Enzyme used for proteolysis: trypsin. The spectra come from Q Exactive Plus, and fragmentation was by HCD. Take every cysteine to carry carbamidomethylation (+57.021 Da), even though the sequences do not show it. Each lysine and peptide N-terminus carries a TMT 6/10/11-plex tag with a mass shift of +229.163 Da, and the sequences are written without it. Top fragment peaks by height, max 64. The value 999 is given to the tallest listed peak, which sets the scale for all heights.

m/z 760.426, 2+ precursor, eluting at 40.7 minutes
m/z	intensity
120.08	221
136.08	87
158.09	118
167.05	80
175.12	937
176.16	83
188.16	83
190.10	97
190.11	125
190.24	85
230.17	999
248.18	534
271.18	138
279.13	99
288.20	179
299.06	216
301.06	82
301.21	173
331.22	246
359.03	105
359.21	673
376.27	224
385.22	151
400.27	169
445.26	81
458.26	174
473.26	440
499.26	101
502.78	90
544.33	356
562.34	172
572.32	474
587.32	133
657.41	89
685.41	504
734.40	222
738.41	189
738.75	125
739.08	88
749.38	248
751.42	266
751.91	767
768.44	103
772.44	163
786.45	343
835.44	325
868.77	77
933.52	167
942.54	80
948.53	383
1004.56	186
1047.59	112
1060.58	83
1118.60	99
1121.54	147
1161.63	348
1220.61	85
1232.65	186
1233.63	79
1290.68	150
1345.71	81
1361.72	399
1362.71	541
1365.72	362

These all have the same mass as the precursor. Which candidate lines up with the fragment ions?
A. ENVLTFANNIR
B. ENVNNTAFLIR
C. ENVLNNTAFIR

A, sequence ENVLTFANNIR. Matched b and y ion counts: 17 for A, 10 for B and 12 for C.

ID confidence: 99%
Peak identities:
175.12 y1
288.20 y2
587.32 y5
734.40 y6
835.44 y7
948.53 y8
1047.59 y9
1161.63 y10
359.21 b1
473.26 b2
572.32 b3
685.41 b4
786.45 b5
933.52 b6
1004.56 b7
1118.60 b8
1232.65 b9
158.09 y1-NH3
271.18 y2-NH3
385.22 y3-NH3
499.26 y4-NH3
768.44 b5-H2O
331.22 a1
445.26 a2
544.33 a3
751.42 parent-H2O 2+
751.91 parent-NH3 2+
120.08 imm(F)
230.17 cleaved tag
Probably co-isolated: AVTGVDAVMCLR, 2+, precursor 760.91. Ions: b2 400.27, b5 657.41, y6 749.38, b6 772.44, b8 942.54, y10 1121.54, y11 1220.61